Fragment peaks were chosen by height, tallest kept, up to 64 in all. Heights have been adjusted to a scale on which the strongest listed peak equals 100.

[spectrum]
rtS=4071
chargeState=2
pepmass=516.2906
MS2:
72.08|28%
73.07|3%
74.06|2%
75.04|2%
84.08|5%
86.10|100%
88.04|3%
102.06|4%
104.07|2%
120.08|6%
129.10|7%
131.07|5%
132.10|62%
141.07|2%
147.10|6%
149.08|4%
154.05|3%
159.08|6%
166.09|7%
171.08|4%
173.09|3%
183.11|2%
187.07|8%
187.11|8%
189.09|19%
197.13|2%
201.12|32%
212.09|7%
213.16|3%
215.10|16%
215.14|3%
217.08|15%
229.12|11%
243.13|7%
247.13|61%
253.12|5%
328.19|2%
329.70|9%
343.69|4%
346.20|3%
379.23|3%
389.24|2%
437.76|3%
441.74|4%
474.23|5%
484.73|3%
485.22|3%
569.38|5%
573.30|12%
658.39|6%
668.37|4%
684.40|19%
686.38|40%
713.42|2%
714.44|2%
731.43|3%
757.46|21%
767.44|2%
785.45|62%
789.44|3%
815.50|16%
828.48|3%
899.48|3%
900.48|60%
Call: SETRVLVDI
Estimated probability: 0.99
Modifications: none | Precursor mass error: +0.7 ppm | Explained intensity: 75% | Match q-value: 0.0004 | Source protein: Squalene monooxygenase (SQLE, Q14534) | Location: 340-348 | Observed mass: 1030.567 Da
Peak labels: y1 at 132.10, y2 at 247.13, y3 at 346.20, y7 at 815.50, b2 at 217.08, b4 at 474.23, b5 at 573.30, b6 at 686.38, b6^2 at 343.69, b7 at 785.45, b8 at 900.48, y2-H2O at 229.12, y3-H2O at 328.19, b6-H2O at 668.37, b7-H2O at 767.44, b8-H2O^2 at 441.74, a2 at 189.09, a6 at 658.39, a7 at 757.46, int. VD-CO at 187.11, int. VL at 213.16, int. VD at 215.10, V immonium at 72.08, T immonium at 74.06, L/I immonium at 86.10, D immonium at 88.04, E immonium at 102.06

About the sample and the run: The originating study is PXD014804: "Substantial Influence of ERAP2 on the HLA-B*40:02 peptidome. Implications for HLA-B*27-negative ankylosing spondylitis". Species of origin: Homo sapiens. Sample conditions: strain: HMy2.C1R transfected with HLA-B*40:02; material: B lymphoblastoid cells; extract: HLA class I-bound peptides (W6/32 immunoaffinity, acid elution). Protease: none. The measurements used Q Exactive as the mass spectrometer and HCD for fragmentation.